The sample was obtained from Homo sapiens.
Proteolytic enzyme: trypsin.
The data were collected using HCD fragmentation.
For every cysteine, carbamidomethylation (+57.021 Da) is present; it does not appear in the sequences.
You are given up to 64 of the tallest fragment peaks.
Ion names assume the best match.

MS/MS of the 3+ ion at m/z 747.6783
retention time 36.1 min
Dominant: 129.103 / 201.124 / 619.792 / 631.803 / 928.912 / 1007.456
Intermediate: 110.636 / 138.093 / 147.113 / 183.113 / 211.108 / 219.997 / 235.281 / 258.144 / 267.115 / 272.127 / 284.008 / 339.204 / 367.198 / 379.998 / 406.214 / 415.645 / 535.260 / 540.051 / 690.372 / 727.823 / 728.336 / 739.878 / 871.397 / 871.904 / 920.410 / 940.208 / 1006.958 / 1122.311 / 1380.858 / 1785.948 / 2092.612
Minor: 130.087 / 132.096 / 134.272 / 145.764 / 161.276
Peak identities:
mz,ion
147.113,y1 +K
406.214,y3 +MQ
535.260,y4 +E
619.792,y10^2
727.823,y12^2 +TD
871.397,y15^2 +SSL
928.912,y16^2 +D
1006.958,y18^2 +GV
129.103,y1-18
130.087,y1-17
920.410,y16-17^2
211.108,b2-18
367.198,b4-18
201.124,a2
258.144,a3
272.127,int GVD
871.904,y15^2 M+1
Rank 1: EVGVDSSLTDTRETSEEMQK 90%
Modified residues: none; Calculated monoisotopic mass: 2240.0114 Da; Share of listed intensity explained: 54%; Cleavages seen: 8 of 19; Protein match: Serine/threonine-protein kinase Nek1 (NEK1, Q96PY6); Location: 682-701